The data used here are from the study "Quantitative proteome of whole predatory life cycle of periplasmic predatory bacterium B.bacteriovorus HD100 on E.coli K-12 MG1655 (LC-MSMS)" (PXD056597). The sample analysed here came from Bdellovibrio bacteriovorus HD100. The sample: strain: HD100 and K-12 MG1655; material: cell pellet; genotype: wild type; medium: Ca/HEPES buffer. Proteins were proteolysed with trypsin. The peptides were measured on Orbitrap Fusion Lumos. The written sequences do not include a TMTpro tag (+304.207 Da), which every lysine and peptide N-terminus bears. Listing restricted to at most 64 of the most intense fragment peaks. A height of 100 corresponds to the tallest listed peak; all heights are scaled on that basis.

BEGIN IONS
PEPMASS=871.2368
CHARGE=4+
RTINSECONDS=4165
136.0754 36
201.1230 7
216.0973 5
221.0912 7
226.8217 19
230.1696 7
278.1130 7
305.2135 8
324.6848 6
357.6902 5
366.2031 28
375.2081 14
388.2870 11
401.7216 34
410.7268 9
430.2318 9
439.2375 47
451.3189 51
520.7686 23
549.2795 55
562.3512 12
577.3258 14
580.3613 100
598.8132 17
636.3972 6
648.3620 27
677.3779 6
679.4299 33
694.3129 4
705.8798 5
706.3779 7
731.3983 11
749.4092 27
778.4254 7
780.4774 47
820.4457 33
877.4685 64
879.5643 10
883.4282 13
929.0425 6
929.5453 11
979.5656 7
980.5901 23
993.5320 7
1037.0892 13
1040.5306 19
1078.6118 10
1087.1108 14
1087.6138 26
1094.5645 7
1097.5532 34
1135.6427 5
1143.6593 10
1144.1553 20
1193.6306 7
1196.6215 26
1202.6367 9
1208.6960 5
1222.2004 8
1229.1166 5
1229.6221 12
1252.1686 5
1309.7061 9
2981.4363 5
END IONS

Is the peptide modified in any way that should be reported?
The answer is no.

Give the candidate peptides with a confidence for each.
GTNATAGYGVITNTTDKEVTVTVEK, probability 99%

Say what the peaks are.
y1 (451.3189), y2 (580.3613), y3 (679.4299), y4 (780.4774), y6 (980.5901), y8 (1208.6960), y11++ (929.0425), y12++ (979.5656), y14++ (1087.1108), y15++ (1143.6593), b3 (577.3258), b4 (648.3620), b5 (749.4092), b6 (820.4457), b7 (877.4685), b8 (1040.5306), b9 (1097.5532), b10 (1196.6215), b11 (1309.7061), y2-H2O (562.3512), b5-H2O (731.3983), b18-NH3++ (1193.6306), internal-VT (201.1230), internal-TN (216.0973), internal-GY (221.0912), internal-GYG (278.1130), internal-ITNT (430.2318), internal-DKE (677.3779), internal-TDKE (778.4254), immonium Y (136.0754), intact tag (305.2135), y11++ M+1 (929.5453), y14++ M+1 (1087.6138), y15++ M+1 (1144.1553)